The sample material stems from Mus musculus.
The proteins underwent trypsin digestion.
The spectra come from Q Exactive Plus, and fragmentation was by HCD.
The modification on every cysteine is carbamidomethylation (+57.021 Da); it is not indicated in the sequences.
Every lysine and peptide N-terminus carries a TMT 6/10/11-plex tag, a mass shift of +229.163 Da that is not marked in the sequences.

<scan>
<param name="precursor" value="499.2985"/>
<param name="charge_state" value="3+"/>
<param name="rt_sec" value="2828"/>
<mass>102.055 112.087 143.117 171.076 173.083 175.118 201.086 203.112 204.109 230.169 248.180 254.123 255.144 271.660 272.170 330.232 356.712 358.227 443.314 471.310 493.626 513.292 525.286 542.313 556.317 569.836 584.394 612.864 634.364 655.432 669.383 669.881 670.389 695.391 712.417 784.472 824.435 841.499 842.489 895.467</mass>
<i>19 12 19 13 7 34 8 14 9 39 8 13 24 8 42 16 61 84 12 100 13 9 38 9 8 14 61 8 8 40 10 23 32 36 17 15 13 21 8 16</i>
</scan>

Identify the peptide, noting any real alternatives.
#1 QLLAEGINRPR: 0.99

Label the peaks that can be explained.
{"471.310": "b2", "358.227": "b1", "356.712": "y6²⁺", "584.394": "b3", "272.170": "y2", "655.432": "b4", "230.169": "tag ion", "525.286": "y4-NH3", "695.391": "y6-NH3", "175.118": "y1", "255.144": "y2-NH3", "841.499": "b6", "102.055": "immonium E", "712.417": "y6", "330.232": "a1", "895.467": "y8-NH3", "784.472": "b5", "569.836": "y10²⁺", "493.626": "parent-NH3³⁺", "824.435": "y7-NH3", "112.087": "immonium R-NH3", "443.314": "a2", "513.292": "y9²⁺", "542.313": "y4", "201.086": "int. AE", "612.864": "b9²⁺", "271.660": "y4²⁺"}

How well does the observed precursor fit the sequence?
Since the calculated m/z is 499.3017, the error works out to -6.5 ppm.

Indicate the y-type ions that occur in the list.
y1, y2, y4, y6, y9 and y10.

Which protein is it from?
DNA topoisomerase 3-beta-1 (Top3b, Q9Z321), residues 369 to 379.

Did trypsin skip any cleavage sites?
Missed cleavages: none.